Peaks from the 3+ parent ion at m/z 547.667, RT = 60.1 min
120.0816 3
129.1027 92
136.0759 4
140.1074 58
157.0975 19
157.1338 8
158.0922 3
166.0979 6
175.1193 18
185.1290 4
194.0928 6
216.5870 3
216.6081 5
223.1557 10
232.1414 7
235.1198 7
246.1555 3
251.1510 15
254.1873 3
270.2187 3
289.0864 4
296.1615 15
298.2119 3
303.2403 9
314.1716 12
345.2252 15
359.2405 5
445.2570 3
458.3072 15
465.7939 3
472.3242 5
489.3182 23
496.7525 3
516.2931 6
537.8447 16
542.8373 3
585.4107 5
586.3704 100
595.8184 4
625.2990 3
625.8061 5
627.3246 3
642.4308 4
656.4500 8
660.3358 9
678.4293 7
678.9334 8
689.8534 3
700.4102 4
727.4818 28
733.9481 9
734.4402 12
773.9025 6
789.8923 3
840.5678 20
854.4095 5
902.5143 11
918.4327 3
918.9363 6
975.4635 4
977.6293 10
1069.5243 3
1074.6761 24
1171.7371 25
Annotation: y1 +R 175.1193, y2 +A 246.1555, y3 +L 359.2405, y4 +I 472.3242, y5 +L 585.4107, y6 +A 656.4500, y7 +A 727.4818, y8 +L 840.5678, y9 +H 977.6293, y9²⁺ 489.3182, y10 +P 1074.6761, y10²⁺ 537.8447, y11 +P 1171.7371, y11²⁺ 586.3704, y12²⁺ +K[Propionyl] 678.4293, b2 +GV 157.0975, b14²⁺ 733.9481, y1-NH3 158.0922, y13-NH3²⁺ 734.4402, a2 129.1027, internal LA-CO 157.1338, internal LA 185.1290, internal HL-CO 223.1557, internal PH 235.1198, internal HL 251.1510, internal EK[Propionyl]-H2O 296.1615, internal ALI 298.2119, internal EK[Propionyl] 314.1716, internal PPHL 445.2570, internal K[Propionyl]PPH 516.2931, y12²⁺ iso1 678.9334
Top hit: GVEK[Propionyl]PPHLAALILAR
Conf.: 90%
Modified residues: propionylation on K4
Molecular formula: C76H129N21O19
Bonds covered: 13 of 14
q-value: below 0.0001
Source protein: N-acylneuraminate cytidylyltransferase (CMAS, Q8NFW8)
Position in protein: 38-52
Taxon: Homo sapiens

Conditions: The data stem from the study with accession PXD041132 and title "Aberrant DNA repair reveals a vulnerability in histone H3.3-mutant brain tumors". Source organism: Homo sapiens. Sample details: strain: U2OS; material: cells (histone gel bands from total extract). Digestion: trypsin. Measured on Q Exactive HF (HCD).